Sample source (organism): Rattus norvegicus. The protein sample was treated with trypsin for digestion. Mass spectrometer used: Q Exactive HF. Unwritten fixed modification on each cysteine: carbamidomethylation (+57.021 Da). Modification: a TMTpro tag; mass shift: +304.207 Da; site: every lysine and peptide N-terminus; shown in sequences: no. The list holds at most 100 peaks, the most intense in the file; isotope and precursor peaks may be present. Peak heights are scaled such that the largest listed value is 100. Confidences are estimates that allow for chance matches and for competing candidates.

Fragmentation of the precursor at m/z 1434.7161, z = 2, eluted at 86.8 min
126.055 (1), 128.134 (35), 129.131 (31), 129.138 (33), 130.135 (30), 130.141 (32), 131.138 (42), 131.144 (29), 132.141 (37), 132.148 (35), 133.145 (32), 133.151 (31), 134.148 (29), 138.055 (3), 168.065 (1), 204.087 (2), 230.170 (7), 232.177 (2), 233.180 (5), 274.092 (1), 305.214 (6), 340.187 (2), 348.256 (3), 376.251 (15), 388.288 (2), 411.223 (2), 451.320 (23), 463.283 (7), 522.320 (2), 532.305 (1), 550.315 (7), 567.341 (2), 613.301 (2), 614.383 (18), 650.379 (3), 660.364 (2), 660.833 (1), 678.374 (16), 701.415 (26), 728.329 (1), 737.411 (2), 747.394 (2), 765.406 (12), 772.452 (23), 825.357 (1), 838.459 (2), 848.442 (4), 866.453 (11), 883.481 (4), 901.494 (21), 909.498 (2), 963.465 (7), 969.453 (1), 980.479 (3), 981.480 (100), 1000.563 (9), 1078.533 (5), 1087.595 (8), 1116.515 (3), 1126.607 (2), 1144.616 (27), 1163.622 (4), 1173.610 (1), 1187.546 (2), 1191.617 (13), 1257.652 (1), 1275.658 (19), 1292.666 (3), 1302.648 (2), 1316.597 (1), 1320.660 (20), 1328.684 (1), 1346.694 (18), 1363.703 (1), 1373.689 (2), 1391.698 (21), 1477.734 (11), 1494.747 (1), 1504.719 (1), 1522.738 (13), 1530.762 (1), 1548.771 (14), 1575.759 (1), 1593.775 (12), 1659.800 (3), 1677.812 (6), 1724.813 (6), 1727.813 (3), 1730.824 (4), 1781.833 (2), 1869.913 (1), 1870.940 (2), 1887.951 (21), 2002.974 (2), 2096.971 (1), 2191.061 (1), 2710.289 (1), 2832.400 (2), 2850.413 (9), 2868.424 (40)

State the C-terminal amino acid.
K = lysine.

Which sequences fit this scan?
{"ASSQSTDPLEAMAMGSVEASYK": "99%"}

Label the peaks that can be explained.
451.320 (y1); 614.383 (y2); 701.415 (y3); 772.452 (y4); 901.494 (y5); 1000.563 (y6); 1087.595 (y7); 1144.616 (y8); 1275.658 (y9); 1346.694 (y10); 1477.734 (y11); 1548.771 (y12); 1677.812 (y13); 1887.951 (y15); 2002.974 (y16); 2191.061 (y18); 376.251 (b1); 463.283 (b2); 550.315 (b3); 678.374 (b4); 765.406 (b5); 866.453 (b6); 981.480 (b7); 1078.533 (b8); 1191.617 (b9); 1320.660 (b10); 1391.698 (b11); 1522.738 (b12); 1593.775 (b13); 1724.813 (b14); 1781.833 (b15); 2096.971 (b18); 883.481 (y5-H2O); 1126.607 (y8-H2O); 1257.652 (y9-H2O); 1328.684 (y10-H2O); 1530.762 (y12-H2O); 1659.800 (y13-H2O); 1870.940 (y15-NH3); 532.305 (b3-H2O); 660.364 (b4-H2O); 747.394 (b5-H2O); 848.442 (b6-H2O); 963.465 (b7-H2O); 1173.610 (b9-H2O); 1302.648 (b10-H2O); 1373.689 (b11-H2O); 1504.719 (b12-H2O); 1575.759 (b13-H2O); 348.256 (a1); 522.320 (a3); 650.379 (a4); 737.411 (a5); 838.459 (a6); 1163.622 (a9); 1292.666 (a10); 1363.703 (a11); 1494.747 (a12); 2868.424 (p); 340.187 (PLE internal); 411.223 (PLEA internal); 613.301 (PLEAMA internal); 305.214 (cleaved tag); 128.134 (tag reporter); 129.131 (tag reporter); 129.138 (tag reporter); 130.135 (tag reporter); 130.141 (tag reporter); 131.138 (tag reporter); 131.144 (tag reporter); 132.141 (tag reporter); 132.148 (tag reporter); 133.145 (tag reporter); 133.151 (tag reporter); 134.148 (tag reporter)